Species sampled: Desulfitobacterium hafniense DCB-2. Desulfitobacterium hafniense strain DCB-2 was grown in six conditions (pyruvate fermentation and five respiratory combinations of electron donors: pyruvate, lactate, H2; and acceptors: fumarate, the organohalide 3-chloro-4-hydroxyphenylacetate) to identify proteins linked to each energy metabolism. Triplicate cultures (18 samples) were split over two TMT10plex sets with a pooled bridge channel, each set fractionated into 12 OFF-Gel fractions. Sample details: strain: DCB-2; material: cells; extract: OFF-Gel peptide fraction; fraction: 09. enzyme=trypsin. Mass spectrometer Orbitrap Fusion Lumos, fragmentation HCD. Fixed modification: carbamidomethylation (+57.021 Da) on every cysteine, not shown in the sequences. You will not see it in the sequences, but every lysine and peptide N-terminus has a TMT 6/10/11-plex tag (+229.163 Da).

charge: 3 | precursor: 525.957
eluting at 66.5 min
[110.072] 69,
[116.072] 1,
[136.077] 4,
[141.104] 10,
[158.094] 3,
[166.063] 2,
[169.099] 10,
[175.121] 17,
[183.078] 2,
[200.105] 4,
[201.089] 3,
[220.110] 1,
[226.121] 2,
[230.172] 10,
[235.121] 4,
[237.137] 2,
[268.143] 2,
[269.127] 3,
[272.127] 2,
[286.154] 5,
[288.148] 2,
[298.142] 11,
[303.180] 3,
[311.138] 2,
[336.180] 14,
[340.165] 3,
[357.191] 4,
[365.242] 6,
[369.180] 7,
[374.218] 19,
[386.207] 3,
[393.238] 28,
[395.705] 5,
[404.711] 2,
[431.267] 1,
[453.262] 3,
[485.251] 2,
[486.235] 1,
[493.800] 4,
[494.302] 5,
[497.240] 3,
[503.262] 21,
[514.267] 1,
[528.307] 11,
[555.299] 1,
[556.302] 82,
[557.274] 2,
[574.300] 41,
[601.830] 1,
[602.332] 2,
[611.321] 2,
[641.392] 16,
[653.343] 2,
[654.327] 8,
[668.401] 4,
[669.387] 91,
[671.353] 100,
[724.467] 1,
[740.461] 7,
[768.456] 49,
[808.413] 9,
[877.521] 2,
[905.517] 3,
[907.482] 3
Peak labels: y1 at 175.12, y2 at 303.18, y3 at 374.22, y4 at 503.26, y5 at 574.30, y6 at 671.35, y6²⁺ at 336.18, y7 at 808.41, y7²⁺ at 404.71, y8 at 907.48, b1 at 393.24, b2 at 556.30, b3 at 669.39, b4 at 768.46, b5 at 905.52, b5²⁺ at 453.26, b8²⁺ at 601.83, y1-NH3 at 158.09, y2-NH3 at 286.15, y3-NH3 at 357.19, y4-H2O at 485.25, y4-NH3 at 486.24, y5-NH3 at 557.27, y6-H2O at 653.34, y6-NH3 at 654.33, y7-H2O²⁺ at 395.71, a1 at 365.24, a2 at 528.31, a3 at 641.39, a4 at 740.46, a5 at 877.52, internal PA-CO at 141.10, internal PA at 169.10, internal AE-H2O at 183.08, internal AQ at 200.11, internal AE at 201.09, internal HP at 235.12, internal VH at 237.14, internal AEA at 272.13, internal PAE at 298.14, internal PAEA at 369.18, internal PAEAQ at 497.24, immonium H at 110.07, immonium Y at 136.08, cleaved tag at 230.17, b8²⁺ isotope at 602.33
Rank 1: YYIVHPAEAQR (secure, 99%)
Mods: only the fixed ones | Calculated mass: 1574.8408 Da | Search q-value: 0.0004 | Protein match: tRNA (guanine-N(1)-)-methyltransferase C-terminal domain-containing protein (Dhaf_3756, B8FRL2) | Measured neutral mass: 1574.849 Da